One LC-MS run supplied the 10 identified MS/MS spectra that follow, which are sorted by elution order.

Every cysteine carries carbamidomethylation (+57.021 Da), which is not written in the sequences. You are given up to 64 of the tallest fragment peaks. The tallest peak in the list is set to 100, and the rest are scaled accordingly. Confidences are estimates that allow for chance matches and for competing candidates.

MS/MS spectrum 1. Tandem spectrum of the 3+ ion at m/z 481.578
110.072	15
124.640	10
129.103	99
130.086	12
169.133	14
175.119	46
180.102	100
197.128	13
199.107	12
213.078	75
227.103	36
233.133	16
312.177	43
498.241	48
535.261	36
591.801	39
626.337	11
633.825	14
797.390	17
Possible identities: {"IM[Oxidation]LGSQGNKGEHR": "99%"}
Annotation: immonium H 110.072; y1 175.119; b2-CH4SO 197.128; a2 233.133; y2 312.177; y4 498.241; y10(2+) 535.261; y11(2+) 591.801; y5 626.337

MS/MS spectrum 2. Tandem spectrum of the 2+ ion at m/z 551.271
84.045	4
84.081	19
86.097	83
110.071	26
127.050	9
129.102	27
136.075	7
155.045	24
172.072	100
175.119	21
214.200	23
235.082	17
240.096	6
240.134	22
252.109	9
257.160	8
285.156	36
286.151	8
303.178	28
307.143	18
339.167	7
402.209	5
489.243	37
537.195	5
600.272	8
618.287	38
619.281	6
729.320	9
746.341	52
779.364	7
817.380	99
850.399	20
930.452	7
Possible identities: {"GNIAQEGEQR": "99%"}
Annotation: immonium E-H2O 84.045; immonium L/I 86.097; b2-NH3 155.045; b2 172.072; y1 175.119; a3 257.160; b3 285.156; y2-NH3 286.151; y2 303.178; b4-NH3 339.167; y4 489.243; y5-H2O 600.272; y5 618.287; y6-NH3 729.320; y6 746.341; y7 817.380

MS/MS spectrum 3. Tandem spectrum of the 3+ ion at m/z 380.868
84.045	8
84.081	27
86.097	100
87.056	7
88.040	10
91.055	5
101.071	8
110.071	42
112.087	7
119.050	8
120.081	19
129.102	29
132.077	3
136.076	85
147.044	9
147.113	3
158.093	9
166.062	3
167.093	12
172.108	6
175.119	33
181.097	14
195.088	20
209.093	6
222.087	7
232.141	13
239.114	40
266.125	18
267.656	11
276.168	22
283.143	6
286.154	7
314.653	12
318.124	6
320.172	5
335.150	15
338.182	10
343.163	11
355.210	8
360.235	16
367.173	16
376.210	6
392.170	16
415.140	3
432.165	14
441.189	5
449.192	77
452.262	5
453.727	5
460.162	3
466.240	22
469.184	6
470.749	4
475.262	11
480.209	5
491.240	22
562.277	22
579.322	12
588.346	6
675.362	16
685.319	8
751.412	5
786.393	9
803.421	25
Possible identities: {"VTHQLINCR": "99%"}
Annotation: immonium Q-NH3 84.045; immonium L/I 86.097; immonium N 87.056; immonium Q 101.071; immonium H 110.071; immonium R-NH3 112.087; y1-NH3 158.093; y1 175.119; int TH 239.114; int HQ 266.125; y2-NH3 318.124; b3-H2O 320.172; y2 335.150; b3 338.182; int THQ 367.173; y3-NH3 432.165; y3 449.192; b4 466.240; y4 562.277; b5 579.322; y5 675.362; y6-NH3 786.393; y6 803.421
Likely co-fragmented peptide: NKFYLDKGR (3+, m/z 380.88): y2 232.141; y3 360.235; y4 475.262; y5 588.346; y6 751.412

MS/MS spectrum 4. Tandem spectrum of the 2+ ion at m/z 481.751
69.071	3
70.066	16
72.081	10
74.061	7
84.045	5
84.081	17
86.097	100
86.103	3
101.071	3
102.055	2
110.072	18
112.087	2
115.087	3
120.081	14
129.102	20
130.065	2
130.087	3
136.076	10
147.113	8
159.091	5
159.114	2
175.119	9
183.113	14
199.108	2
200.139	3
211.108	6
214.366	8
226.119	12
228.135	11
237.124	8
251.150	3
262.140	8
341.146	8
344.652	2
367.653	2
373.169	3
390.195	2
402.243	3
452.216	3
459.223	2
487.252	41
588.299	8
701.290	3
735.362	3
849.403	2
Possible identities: {"INFTPQDK": "99%"}
Annotation: immonium P 70.066; immonium T 74.061; immonium Q-NH3 84.045; immonium K-NH3 84.081; immonium L/I 86.097; immonium Q 101.071; immonium F 120.081; y1-H2O 129.102; y1-NH3 130.087; y1 147.113; int TP 199.108; a2 200.139; b2-NH3 211.108; int PQ 226.119; b2 228.135; y2 262.140; int PQD 341.146; y3-NH3 373.169; y3 390.195; b4-NH3 459.223; y4 487.252; y5 588.299; y6 735.362; y7 849.403

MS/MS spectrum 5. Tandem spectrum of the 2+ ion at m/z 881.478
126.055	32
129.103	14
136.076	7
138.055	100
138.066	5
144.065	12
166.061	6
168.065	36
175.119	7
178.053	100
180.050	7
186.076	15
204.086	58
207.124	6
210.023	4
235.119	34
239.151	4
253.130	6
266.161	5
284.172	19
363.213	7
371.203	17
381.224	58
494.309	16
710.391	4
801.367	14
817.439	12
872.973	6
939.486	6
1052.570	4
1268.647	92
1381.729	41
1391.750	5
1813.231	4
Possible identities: {"VRDPETGAIITDIPHK": "90%"}
Annotation: y1-H2O 129.103; b2-NH3 239.151; y2-H2O 266.161; y2 284.172; y3-H2O 363.213; b3 371.203; y3 381.224; y4 494.309; b9 939.486; b10 1052.570; b12 1268.647; b13 1381.729; y13 1391.750

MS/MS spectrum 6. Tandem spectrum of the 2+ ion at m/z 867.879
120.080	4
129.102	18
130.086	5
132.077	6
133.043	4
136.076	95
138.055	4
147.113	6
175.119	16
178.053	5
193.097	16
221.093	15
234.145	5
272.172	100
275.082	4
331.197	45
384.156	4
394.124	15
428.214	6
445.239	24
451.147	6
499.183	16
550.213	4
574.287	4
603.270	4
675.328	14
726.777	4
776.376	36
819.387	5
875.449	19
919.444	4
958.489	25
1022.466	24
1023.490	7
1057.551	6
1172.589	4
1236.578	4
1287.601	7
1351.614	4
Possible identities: {"YGYDDVM[Oxidation]VTTENPSK": "99%"}
Annotation: y1-H2O 129.102; y1-NH3 130.086; immonium Y 136.076; y1 147.113; a2 193.097; b2 221.093; y2 234.145; y3 331.197; b3 384.156; int YDD 394.124; y4-NH3 428.214; y4 445.239; int GYDD 451.147; b4 499.183; y5 574.287; y6 675.328; y7 776.376; y8 875.449; y9-CH4SO 958.489; y10-CH4SO 1057.551; y11-CH4SO 1172.589; y11 1236.578; y12-CH4SO 1287.601; y12 1351.614

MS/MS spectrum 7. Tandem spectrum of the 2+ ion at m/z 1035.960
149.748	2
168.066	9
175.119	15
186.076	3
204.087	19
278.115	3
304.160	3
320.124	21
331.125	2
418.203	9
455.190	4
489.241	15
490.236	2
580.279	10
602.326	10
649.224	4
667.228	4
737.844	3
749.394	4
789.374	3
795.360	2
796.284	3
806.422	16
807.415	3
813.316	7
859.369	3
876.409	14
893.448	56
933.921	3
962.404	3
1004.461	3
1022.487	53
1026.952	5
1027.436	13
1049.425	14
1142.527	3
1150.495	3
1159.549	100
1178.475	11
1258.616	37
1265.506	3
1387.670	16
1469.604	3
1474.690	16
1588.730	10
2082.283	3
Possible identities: {"FGDYNSEVHESGFLANER": "99%"}
Annotation: y1 175.119; int YN 278.115; y2 304.160; b3 320.124; int NSE 331.125; y3 418.203; y4 489.241; y10(2+) 580.279; y5 602.326; b6-NH3 667.228; y13(2+) 737.844; y6 749.394; b7-NH3 796.284; y7 806.422; b7 813.316; y15(2+) 876.409; y8 893.448; y16(2+) 933.921; y9 1022.487; precursor-H2O(2+) 1026.952; precursor-NH3(2+) 1027.436; b9 1049.425; y10-NH3 1142.527; y10 1159.549; b10 1178.475; y11 1258.616; b11 1265.506; y12 1387.670; b13 1469.604; y13 1474.690; y14 1588.730

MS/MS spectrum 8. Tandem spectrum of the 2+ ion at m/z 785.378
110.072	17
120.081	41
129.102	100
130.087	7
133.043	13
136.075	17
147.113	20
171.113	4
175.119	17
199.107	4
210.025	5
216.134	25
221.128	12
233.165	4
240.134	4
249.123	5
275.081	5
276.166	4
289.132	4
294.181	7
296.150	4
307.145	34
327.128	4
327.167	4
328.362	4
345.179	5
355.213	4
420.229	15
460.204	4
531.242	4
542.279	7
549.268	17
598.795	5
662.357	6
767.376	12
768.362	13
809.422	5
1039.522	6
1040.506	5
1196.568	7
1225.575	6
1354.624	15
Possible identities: {"SKEDATEFLEICK": "99%"}
Annotation: immonium F 120.081; y1-H2O 129.102; y1-NH3 130.087; immonium C(cam) 133.043; y1 147.113; b2-NH3 199.107; b2 216.134; y2-H2O 289.132; y2 307.145; b3-H2O 327.167; b3 345.179; y3 420.229; b4 460.204; b5 531.242; y4 549.268; y5 662.357; y6 809.422; y8 1039.522; y10 1225.575; y11 1354.624

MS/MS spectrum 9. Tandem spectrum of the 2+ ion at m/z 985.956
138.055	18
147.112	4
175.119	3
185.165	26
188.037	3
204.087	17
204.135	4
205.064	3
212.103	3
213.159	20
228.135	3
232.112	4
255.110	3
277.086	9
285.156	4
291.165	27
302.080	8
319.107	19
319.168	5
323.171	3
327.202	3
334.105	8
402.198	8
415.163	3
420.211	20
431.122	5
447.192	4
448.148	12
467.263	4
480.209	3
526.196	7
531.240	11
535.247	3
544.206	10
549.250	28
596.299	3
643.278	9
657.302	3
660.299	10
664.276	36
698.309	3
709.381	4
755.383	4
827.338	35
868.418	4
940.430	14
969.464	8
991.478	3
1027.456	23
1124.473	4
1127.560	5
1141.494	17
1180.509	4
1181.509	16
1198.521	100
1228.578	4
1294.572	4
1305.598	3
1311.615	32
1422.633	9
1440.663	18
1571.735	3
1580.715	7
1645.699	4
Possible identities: {"VLNGM[Oxidation]EIGNSLYDEEGSK": "99%"}
Annotation: y1 147.112; a2 185.165; int GM[Oxidation] 205.064; b2 213.159; int LN 228.135; int M[Oxidation]E 277.086; int LNG 285.156; y3 291.165; int NGM[Oxidation] 319.107; b3 327.202; int GM[Oxidation]E 334.105; y4-H2O 402.198; y4 420.211; int GM[Oxidation]EI 447.192; int NGM[Oxidation]E 448.148; b5-CH4SO 467.263; y5-H2O 531.240; y5 549.250; b6-CH4SO 596.299; b6-NH3 643.278; b6 660.299; y6 664.276; b7-H2O 755.383; y7 827.338; y8 940.430; y9 1027.456; y10-NH3 1124.473; y10 1141.494; y11-H2O 1180.509; y11 1198.521; y12-NH3 1294.572; y12 1311.615

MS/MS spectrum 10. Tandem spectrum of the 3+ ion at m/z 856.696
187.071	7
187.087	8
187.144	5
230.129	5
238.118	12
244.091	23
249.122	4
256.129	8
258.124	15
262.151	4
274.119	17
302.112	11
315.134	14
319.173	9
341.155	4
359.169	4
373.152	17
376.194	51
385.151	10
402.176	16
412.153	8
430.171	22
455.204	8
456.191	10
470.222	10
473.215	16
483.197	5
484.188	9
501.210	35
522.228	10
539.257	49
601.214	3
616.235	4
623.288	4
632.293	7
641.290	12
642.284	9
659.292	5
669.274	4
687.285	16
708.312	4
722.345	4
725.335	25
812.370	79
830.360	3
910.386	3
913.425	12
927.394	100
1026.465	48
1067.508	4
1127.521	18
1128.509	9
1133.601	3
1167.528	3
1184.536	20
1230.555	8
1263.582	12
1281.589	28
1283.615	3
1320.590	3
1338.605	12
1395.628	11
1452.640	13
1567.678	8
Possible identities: {"GADWAWGEQDGGGPGTVDSWYGGSR": "99%"}
Annotation: int AD 187.071; int WA-CO 230.129; int PGT-H2O 238.118; b3 244.091; int PGT 256.129; int WA 258.124; y2 262.151; int SW 274.119; int DW 302.112; y3 319.173; y4-NH3 359.169; int ADW 373.152; y4 376.194; a4 402.176; b4 430.171; int PGTVD 470.222; a5 473.215; b5-H2O 483.197; b5 501.210; y5-NH3 522.228; y5 539.257; y12-H2O(2+) 632.293; y12(2+) 641.290; a6 659.292; b6-H2O 669.274; b6 687.285; y6-NH3 708.312; y6 725.335; y7 812.370; y8 927.394; y9 1026.465; y10 1127.521; y11 1184.536; y12-H2O 1263.582; y12 1281.589; y13-H2O 1320.590; y13 1338.605; y14 1395.628; y15 1452.640; y16 1567.678

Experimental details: The specimen is from Dreissena polymorpha. The peptides result from digestion with trypsin. The spectra were recorded on Q Exactive HF.